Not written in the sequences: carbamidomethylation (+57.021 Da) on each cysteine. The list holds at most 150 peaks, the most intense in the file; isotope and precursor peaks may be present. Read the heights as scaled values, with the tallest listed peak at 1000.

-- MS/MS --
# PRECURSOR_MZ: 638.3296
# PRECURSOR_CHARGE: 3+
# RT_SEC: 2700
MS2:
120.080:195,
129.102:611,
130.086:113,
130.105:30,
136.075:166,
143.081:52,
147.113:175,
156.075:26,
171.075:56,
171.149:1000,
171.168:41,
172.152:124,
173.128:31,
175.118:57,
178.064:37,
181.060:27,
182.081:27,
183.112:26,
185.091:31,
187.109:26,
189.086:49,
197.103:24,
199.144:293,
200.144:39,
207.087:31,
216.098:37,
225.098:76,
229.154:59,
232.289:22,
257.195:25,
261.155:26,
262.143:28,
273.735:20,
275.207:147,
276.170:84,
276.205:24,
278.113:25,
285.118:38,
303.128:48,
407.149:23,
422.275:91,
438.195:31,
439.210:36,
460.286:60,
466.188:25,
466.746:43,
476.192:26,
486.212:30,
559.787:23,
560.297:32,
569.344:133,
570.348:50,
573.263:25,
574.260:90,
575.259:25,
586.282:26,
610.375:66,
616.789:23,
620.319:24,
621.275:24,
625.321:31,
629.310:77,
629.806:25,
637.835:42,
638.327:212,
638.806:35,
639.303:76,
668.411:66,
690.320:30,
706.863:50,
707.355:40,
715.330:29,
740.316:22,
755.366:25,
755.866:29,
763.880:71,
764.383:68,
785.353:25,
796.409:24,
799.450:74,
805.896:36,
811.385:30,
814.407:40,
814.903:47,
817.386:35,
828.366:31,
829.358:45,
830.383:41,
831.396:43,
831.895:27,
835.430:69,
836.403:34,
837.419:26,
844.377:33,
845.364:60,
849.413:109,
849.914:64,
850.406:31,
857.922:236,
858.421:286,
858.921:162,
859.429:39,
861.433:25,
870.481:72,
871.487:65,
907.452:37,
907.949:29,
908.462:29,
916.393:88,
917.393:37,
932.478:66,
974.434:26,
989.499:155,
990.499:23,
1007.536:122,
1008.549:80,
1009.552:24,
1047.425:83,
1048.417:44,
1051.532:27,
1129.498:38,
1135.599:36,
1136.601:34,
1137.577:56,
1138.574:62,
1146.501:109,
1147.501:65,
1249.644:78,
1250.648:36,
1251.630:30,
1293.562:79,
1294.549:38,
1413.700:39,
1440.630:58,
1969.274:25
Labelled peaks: 120.080 [imm. F]; 129.102 [y1-H2O+]; 130.086 [y1-NH3+]; 130.105 [y1-H2O+ isotope]; 136.075 [imm. Y]; 147.113 [y1+]; 171.075 [internal ST-H2O]; 171.149 [a2+]; 172.152 [a2+ isotope]; 187.109 [internal VS]; 189.086 [internal ST]; 199.144 [b2+]; 216.098 [internal TN]; 257.195 [y2-H2O+]; 275.207 [y2+]; 276.170 [internal FK]; 278.113 [internal NY]; 285.118 [internal STN-H2O]; 303.128 [internal STN]; 422.275 [y3+]; 439.210 [internal HAMV]; 466.188 [internal STNY]; 559.787 [y9-NH3++]; 569.344 [y4+]; 570.348 [y4+ isotope]; 625.321 [y10++]; 638.327 [parent+++]; 668.411 [y5+]; 706.863 [y11++]; 755.366 [y12-NH3++]; 755.866 [y12-NH3++ isotope]; 763.880 [y12++]; 764.383 [y12++ isotope]; 799.450 [y6+]; 805.896 [y13-NH3++]; 811.385 [b14-NH3++]; 814.407 [y13++]; 814.903 [y13++ isotope]; 849.413 [y14-NH3++]; 849.914 [y14-NH3++ isotope]; 857.922 [y14++]; 858.421 [y14++ isotope]; 858.921 [y14++ 2nd isotope]; 859.429 [y14++ 3rd isotope]; 870.481 [y7+]; 871.487 [y7+ isotope]; 907.452 [y15++]; 907.949 [y15++ isotope]; 1007.536 [y8+]; 1135.599 [y9+]; 1136.601 [y9+ isotope]; 1249.644 [y10+]; 1250.648 [y10+ isotope]
Peptide: VVSTNYNQHAMVFFKK, 0.99
Monoisotopic mass: 1911.9665 Da; Error: +0.2 ppm; Share of listed intensity explained: 63%; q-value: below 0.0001; From protein: Neutrophil gelatinase-associated lipocalin (LCN2, P80188); Protein positions: 130-145; Neutral mass: 1911.967 Da; Stretches of unproven order: none

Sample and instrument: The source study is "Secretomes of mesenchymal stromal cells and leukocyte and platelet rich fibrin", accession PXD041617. The sample under study is from Homo sapiens. Recorded for this sample: material: L-PRF conditioned medium; extract: conditioned medium, 3 kDa ultrafiltration. The peptides result from digestion with trypsin. Peptides were fragmented with HCD and the spectra were recorded on LTQ Orbitrap Elite.